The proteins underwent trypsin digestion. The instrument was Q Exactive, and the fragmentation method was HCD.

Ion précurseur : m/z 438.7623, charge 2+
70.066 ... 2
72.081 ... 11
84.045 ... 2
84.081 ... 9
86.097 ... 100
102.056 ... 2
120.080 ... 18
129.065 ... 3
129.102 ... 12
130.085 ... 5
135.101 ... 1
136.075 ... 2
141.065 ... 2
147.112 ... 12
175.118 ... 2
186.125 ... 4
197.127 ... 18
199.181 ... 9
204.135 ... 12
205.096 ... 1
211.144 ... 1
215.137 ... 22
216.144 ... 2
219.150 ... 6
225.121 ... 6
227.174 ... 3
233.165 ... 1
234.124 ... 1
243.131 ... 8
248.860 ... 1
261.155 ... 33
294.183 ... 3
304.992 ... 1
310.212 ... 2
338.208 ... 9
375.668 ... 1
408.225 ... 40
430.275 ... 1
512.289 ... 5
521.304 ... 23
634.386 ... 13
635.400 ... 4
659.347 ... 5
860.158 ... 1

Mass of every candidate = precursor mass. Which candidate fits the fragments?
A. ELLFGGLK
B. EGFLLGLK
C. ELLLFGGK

C. Matched b and y ions stand at 5 for A, 1 for B and 7 for C.

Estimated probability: 99%
Ion assignments:
| m/z | ion |
|---|---|
| 147.112 | y1 |
| 204.135 | y2 |
| 261.155 | y3 |
| 408.225 | y4 |
| 521.304 | y5 |
| 634.386 | y6 |
| 243.131 | b2 |
| 129.102 | y1-H2O |
| 130.085 | y1-NH3 |
| 186.125 | y2-H2O |
| 225.121 | b2-H2O |
| 338.208 | b3-H2O |
| 102.056 | a1 |
| 215.137 | a2 |
| 199.181 | internal LL-CO |
| 205.096 | internal FG |
| 227.174 | internal LL |
| 84.045 | immonium E-H2O |
| 84.081 | immonium K-NH3 |
| 86.097 | immonium L/I |
| 120.080 | immonium F |